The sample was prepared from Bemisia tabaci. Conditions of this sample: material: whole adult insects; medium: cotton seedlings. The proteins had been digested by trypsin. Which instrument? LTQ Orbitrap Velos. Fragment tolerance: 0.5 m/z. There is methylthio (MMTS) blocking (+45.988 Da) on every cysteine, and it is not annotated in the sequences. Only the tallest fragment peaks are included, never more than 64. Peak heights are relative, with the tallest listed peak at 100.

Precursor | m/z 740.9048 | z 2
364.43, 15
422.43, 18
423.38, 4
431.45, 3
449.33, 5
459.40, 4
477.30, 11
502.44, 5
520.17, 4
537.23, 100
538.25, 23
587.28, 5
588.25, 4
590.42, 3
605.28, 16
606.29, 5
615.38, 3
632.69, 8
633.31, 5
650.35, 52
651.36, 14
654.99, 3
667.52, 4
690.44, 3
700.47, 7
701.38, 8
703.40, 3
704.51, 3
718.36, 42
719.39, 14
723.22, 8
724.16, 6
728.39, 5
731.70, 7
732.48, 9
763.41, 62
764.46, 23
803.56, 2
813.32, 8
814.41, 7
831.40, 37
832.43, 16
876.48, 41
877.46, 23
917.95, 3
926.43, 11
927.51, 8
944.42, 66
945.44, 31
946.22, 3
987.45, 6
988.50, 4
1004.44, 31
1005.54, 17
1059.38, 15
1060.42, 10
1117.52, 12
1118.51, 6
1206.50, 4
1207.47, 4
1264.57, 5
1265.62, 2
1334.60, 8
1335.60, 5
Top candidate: TDFLQILIDFQK, probability 0.99
Mods: none | Molecular formula: C70H109N15O20 | Theoretical neutral mass: 1479.7973 Da | Mass error: -1.5 ppm | Matched intensity: 87% | Observed mass: 1479.795 Da | Residues whose order the peaks leave open: T1-D2
Peaks accounted for: 537.23 = y(4), 944.42 = b(8), 763.41 = y(6), 650.35 = y(5), 718.36 = b(6), 876.48 = y(7), 831.40 = b(7), 1004.44 = y(8), 945.44 = b(8) isotope, 538.25 = y(4) isotope, 764.46 = y(6) isotope, 877.46 = y(7) isotope, 422.43 = y(3), 1005.54 = y(8) isotope, 605.28 = b(5), 832.43 = b(7) isotope, 1059.38 = b(9), 651.36 = y(5) isotope, 719.39 = b(6) isotope, 1117.52 = y(9), 477.30 = b(4), 926.43 = b(8)-H2O, 1060.42 = b(9) isotope, 813.32 = b(7)-H2O, 632.69 = y(10) 2+, 701.38 = b(6)-NH3, 1334.60 = b(11), 700.47 = b(6)-H2O, 987.45 = y(8)-NH3, 1118.51 = y(9) isotope, 1264.57 = y(10), 1335.60 = b(11) isotope, 587.28 = b(5)-H2O, 606.29 = b(5) isotope, 449.33 = a(4), 520.17 = y(4)-NH3, 1206.50 = b(10), 423.38 = y(3) isotope, 988.50 = y(8)-NH3 isotope, 1207.47 = b(10) isotope, 1265.62 = y(10) isotope